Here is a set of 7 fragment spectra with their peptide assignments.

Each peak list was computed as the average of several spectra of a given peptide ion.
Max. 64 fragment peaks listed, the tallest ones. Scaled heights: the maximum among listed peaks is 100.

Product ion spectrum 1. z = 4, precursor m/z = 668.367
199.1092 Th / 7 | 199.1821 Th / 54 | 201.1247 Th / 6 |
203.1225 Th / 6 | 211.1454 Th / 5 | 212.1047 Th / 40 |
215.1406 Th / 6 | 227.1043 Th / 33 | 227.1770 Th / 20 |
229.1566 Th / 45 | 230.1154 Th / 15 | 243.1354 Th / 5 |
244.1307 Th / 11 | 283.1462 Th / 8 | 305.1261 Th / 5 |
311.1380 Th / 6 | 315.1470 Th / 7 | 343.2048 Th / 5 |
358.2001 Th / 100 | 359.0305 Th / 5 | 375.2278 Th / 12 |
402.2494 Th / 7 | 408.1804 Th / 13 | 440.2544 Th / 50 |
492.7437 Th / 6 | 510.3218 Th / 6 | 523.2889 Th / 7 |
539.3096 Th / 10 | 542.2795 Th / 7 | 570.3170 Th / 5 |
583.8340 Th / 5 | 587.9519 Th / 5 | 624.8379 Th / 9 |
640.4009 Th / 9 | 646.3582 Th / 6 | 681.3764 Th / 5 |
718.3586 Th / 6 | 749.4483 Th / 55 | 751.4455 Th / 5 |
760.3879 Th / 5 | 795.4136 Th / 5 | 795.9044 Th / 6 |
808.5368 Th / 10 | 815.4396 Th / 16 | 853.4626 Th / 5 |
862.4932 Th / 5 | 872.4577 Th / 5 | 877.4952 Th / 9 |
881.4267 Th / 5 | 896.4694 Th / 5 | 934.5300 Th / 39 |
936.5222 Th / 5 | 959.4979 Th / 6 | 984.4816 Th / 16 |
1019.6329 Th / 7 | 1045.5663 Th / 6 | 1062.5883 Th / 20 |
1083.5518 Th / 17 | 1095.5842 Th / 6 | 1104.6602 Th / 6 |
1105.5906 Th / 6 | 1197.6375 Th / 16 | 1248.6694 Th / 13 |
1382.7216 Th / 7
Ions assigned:
- y3+, 402.2494
- y4+, 539.3096
- y6+, 749.4483
- y6++, 375.2278
- y8+, 934.5300
- y9+, 1062.5883
- y10+, 1248.6694
- y10++, 624.8379
- y11++, 681.3764
- y22+++, 815.4396
- b2+, 227.1770
- y9-NH3+, 1045.5663
- y9-NH3++, 523.2889
- b9-NH3+, 936.5222
- b13-H2O++, 646.3582
- a2+, 199.1821
- GQP internal, 283.1462
Candidate peptides:
- LLTGLSRPDAGEVLWQGQPLHQVR (90%)
PTMs: none
Bond coverage: 8 of 23

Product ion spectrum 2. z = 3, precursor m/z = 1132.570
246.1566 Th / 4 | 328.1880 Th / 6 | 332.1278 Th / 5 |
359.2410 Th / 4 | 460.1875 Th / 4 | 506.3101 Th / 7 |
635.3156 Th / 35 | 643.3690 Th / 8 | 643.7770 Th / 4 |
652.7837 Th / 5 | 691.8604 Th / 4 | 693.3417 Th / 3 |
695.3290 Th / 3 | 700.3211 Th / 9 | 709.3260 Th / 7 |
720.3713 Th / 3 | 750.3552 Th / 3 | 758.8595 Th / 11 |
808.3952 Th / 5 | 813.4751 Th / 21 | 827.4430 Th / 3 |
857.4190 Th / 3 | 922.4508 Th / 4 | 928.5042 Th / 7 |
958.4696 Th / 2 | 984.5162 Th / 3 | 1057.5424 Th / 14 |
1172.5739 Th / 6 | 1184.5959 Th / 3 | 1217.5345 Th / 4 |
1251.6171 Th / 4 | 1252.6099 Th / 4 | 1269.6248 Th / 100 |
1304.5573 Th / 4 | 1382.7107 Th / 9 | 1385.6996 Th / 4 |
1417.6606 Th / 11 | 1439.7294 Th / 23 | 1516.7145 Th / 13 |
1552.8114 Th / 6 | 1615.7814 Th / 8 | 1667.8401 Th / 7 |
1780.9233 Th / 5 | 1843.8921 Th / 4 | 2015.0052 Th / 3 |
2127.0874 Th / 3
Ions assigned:
- y2+, 246.1566
- y3+, 359.2410
- y4+, 506.3101
- y5+, 643.3690
- y7+, 813.4751
- y8+, 928.5042
- y9+, 1057.5424
- y10+, 1172.5739
- y11+, 1269.6248
- y11++, 635.3156
- y12+, 1382.7107
- y12++, 691.8604
- y13+, 1439.7294
- y13++, 720.3713
- y14+, 1552.8114
- y15+, 1667.8401
- y16+, 1780.9233
- b3+, 332.1278
- b4+, 460.1875
- b11+, 1217.5345
- b12+, 1304.5573
- b12++, 652.7837
- b13++, 709.3260
- b14+, 1516.7145
- b14++, 758.8595
- b15+, 1615.7814
- b15++, 808.3952
- b17+, 1843.8921
- b17++, 922.4508
- b20+, 2127.0874
- y11-H2O+, 1251.6171
- y11-NH3+, 1252.6099
- b12-H2O++, 643.7770
- b13-H2O++, 700.3211
- VLD internal, 328.1880
Candidate peptides:
- MAEQSLEAGHYSLVVLDLGLPDEDGLHFLAR (99%)
PTMs: none
Bond coverage: 20 of 30

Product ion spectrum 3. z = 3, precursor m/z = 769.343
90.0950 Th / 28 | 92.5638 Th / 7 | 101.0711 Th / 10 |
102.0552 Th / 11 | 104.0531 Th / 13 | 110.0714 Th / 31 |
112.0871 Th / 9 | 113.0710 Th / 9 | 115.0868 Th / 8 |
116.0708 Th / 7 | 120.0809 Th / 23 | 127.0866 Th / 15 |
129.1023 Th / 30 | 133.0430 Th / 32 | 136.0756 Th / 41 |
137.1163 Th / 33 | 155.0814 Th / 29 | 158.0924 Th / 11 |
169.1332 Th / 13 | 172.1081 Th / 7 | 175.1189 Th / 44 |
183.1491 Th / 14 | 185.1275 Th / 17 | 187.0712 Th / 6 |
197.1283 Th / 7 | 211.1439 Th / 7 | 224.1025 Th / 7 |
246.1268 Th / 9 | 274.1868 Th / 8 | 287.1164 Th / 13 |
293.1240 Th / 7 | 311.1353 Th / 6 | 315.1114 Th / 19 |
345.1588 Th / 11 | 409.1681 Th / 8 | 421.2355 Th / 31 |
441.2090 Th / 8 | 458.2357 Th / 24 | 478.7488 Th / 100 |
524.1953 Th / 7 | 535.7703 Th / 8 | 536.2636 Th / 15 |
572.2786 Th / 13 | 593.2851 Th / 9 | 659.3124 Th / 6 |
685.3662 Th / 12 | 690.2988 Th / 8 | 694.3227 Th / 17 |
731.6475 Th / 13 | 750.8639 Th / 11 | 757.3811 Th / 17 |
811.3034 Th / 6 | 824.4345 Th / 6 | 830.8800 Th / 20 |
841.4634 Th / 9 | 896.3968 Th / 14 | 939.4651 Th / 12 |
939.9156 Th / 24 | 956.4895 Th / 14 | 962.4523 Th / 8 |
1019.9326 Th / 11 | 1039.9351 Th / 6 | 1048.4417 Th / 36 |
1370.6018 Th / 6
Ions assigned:
- y1+, 175.1189
- y4+, 458.2357
- y5+, 572.2786
- y6+, 685.3662
- y7+, 841.4634
- y7++, 421.2355
- y8+, 956.4895
- y8++, 478.7488
- y9++, 536.2636
- y10++, 593.2851
- y12++, 694.3227
- y13++, 750.8639
- y14++, 830.8800
- y15++, 896.3968
- y16++, 939.9156
- y17++, 1019.9326
- y18++, 1048.4417
- y19+++, 731.6475
- b2+, 211.1439
- y1-NH3+, 158.0924
- y4-NH3+, 441.2090
- y7-NH3+, 824.4345
- y8-NH3+, 939.4651
- y12-NH3+, 1370.6018
- y18-NH3++, 1039.9351
- a2+, 183.1491
- PG-CO internal, 127.0866
- PG internal, 155.0814
- LA internal, 185.1275
- GE internal, 187.0712
- PGC[Carbamidomethyl] internal, 315.1114
- C[Carbamidomethyl]LA internal, 345.1588
- E immonium, 102.0552
- M immonium, 104.0531
- R-NH3 immonium, 112.0871
- C(cam) immonium, 133.0430
Candidate peptides:
- LPGC[Carbamidomethyl]SMC[Carbamidomethyl]LAMNN[Deamidated]DRLNPGER (95%)
PTMs: carbamidomethylation on C4, carbamidomethylation on C7 and deamidation on N12
Bond coverage: 16 of 19

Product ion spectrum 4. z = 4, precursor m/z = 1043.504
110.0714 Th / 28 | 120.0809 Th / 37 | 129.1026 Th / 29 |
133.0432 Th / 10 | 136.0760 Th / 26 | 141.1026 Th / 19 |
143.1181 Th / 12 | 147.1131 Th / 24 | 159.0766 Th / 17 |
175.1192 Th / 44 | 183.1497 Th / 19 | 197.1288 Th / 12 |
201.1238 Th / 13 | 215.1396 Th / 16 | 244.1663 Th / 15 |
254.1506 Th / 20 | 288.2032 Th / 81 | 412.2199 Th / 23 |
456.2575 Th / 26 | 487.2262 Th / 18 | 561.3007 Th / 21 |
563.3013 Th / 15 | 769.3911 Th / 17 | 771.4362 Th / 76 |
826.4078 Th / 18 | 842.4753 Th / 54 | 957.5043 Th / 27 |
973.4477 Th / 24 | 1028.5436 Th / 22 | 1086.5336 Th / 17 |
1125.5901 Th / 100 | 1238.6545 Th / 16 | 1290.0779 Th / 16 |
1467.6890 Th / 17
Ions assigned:
- y1+, 175.1192
- y2+, 288.2032
- y5+, 561.3007
- y7+, 771.4362
- y8+, 842.4753
- y9+, 957.5043
- y10+, 1028.5436
- y11+, 1125.5901
- y11++, 563.3013
- b4+, 456.2575
- b7+, 769.3911
- b8+, 826.4078
- b9+, 973.4477
- b9++, 487.2262
- b10+, 1086.5336
- GT internal, 159.0766
- IS internal, 201.1238
- H immonium, 110.0714
- F immonium, 120.0809
- C(cam) immonium, 133.0432
Candidate peptides:
- LRGEPSEGM[Oxidation]LC[Carbamidomethyl]SFSELGISDDHSGIIELPADAPIGTDIR (90%)
PTMs: oxidation on M9 and carbamidomethylation on C11
Bond coverage: 13 of 38

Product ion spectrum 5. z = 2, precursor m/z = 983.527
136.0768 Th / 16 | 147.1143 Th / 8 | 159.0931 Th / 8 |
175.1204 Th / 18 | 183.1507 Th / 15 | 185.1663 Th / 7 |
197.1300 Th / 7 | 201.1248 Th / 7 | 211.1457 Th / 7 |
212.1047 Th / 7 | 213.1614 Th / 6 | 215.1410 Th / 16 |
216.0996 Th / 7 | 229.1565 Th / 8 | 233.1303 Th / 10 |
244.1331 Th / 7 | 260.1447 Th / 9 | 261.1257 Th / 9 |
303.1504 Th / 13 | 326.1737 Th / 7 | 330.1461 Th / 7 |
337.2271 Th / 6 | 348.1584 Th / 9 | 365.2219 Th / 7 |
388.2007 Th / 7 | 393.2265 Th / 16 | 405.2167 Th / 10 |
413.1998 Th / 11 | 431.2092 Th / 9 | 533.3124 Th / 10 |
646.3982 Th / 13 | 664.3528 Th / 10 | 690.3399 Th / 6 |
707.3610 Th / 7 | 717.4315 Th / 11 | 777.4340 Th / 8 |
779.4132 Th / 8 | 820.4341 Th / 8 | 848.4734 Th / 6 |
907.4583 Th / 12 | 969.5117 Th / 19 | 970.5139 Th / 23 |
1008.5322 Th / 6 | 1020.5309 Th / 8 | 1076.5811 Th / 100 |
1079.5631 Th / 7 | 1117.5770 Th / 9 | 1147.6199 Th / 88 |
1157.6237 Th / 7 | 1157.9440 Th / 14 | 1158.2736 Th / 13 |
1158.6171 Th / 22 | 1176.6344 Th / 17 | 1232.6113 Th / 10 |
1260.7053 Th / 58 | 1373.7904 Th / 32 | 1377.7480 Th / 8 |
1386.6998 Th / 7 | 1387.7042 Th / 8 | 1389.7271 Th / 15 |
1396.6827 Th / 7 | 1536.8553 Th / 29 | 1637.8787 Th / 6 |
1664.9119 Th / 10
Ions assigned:
- y1+, 175.1204
- y3+, 393.2265
- y7+, 779.4132
- y10+, 1076.5811
- y11+, 1147.6199
- y12+, 1260.7053
- y13+, 1373.7904
- y14+, 1536.8553
- y15+, 1664.9119
- b8-NH3+, 970.5139
- SI internal, 201.1248
- QYL internal, 405.2167
- KQYL internal, 533.3124
- Y immonium, 136.0768
Candidate peptides:
- [Acetyl]-MKQYLIAPSILSADFAR (98%)
PTMs: acetylation on the N-terminus
Bond coverage: 9 of 16

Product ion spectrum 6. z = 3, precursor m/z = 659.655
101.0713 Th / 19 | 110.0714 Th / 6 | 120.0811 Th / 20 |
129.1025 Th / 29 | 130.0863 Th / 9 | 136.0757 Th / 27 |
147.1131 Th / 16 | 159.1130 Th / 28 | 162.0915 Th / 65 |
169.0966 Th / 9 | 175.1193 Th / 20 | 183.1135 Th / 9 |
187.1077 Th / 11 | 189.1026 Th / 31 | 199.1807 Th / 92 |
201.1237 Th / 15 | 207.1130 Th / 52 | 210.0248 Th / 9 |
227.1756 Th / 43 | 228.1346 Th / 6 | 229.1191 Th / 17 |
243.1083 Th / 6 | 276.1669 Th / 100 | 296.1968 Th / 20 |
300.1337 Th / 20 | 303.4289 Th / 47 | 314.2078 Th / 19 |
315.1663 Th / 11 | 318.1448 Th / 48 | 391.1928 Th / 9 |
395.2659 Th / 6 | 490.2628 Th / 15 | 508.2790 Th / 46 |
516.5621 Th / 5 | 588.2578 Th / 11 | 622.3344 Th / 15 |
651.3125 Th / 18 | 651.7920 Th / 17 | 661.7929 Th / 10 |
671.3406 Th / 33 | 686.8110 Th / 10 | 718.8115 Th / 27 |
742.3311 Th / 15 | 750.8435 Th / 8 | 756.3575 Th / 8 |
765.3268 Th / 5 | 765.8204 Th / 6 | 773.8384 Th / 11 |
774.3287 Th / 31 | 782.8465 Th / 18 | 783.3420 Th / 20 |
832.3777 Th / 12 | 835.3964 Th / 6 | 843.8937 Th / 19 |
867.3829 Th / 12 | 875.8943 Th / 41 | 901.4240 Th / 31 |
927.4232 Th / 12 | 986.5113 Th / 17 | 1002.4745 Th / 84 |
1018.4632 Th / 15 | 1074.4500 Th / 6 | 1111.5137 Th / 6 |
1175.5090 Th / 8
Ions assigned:
- y1+, 175.1193
- y2+, 276.1669
- y3+, 391.1928
- y4+, 490.2628
- y6+, 756.3575
- y8+, 927.4232
- y9+, 1074.4500
- y10+, 1175.5090
- y10++, 588.2578
- y11++, 661.7929
- y12++, 718.8115
- y13++, 782.8465
- y14++, 832.3777
- y15++, 875.8943
- b2+, 227.1756
- b3+, 314.2078
- y10-CH4SO+, 1111.5137
- y12-CH4SO++, 686.8110
- y13-CH4SO++, 750.8435
- y13-H2O++, 773.8384
- y13-NH3++, 774.3287
- y15-CH4SO++, 843.8937
- y15-NH3++, 867.3829
- b3-H2O+, 296.1968
- b4-H2O+, 395.2659
- a2+, 199.1807
- SV-CO internal, 159.1130
- SV-H2O internal, 169.0966
- LS-H2O internal, 183.1135
- SV internal, 187.1077
- LS internal, 201.1237
- VQ internal, 228.1346
- EV internal, 229.1191
- QN internal, 243.1083
- SVQ internal, 315.1663
- Q immonium, 101.0713
- H immonium, 110.0714
- F immonium, 120.0811
- y13++ 13C, 783.3420
Candidate peptides:
- LLSVQNFTM[Oxidation]GNHEVDTR (99%)
PTMs: oxidation on M9
Bond coverage: 13 of 16

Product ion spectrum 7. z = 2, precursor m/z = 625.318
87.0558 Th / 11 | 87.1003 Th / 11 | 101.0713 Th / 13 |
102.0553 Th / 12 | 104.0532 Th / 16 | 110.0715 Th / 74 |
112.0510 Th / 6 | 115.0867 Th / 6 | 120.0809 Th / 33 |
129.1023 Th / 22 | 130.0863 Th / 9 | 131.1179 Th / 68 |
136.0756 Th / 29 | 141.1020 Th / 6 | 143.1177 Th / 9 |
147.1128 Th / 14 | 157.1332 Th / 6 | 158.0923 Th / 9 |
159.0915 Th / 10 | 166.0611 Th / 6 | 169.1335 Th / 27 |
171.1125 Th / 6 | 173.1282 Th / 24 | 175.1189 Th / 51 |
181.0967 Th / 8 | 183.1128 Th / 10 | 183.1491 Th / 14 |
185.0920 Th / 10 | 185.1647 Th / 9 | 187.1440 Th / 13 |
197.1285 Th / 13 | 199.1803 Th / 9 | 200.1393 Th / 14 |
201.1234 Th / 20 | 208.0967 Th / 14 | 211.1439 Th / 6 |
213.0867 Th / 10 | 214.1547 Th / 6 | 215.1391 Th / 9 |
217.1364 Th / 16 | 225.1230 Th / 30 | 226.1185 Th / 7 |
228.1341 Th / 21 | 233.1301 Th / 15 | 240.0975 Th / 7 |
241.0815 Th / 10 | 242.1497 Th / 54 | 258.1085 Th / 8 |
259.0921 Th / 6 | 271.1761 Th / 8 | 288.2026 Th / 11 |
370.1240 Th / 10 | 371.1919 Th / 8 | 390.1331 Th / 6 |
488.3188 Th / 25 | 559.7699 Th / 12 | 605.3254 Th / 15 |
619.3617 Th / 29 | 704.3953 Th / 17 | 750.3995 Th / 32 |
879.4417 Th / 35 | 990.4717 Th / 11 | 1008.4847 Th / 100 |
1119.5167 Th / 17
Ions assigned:
- y1+, 175.1189
- y2+, 288.2026
- y4+, 488.3188
- y5+, 619.3617
- y6+, 750.3995
- y7+, 879.4417
- y8+, 1008.4847
- b2+, 242.1497
- b3+, 371.1919
- y1-NH3+, 158.0923
- y2-NH3+, 271.1761
- y8-H2O+, 990.4717
- y9-NH3+, 1119.5167
- y9-H2O++, 559.7699
- b2-NH3+, 225.1230
- a2+, 214.1547
- EEM internal, 390.1331
- Q immonium, 101.0713
- E immonium, 102.0553
- M immonium, 104.0532
Candidate peptides:
- LQEEMMSILR (99%)
PTMs: none
Bond coverage: 7 of 9

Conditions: The sample was prepared from Escherichia coli. Fragmented by HCD.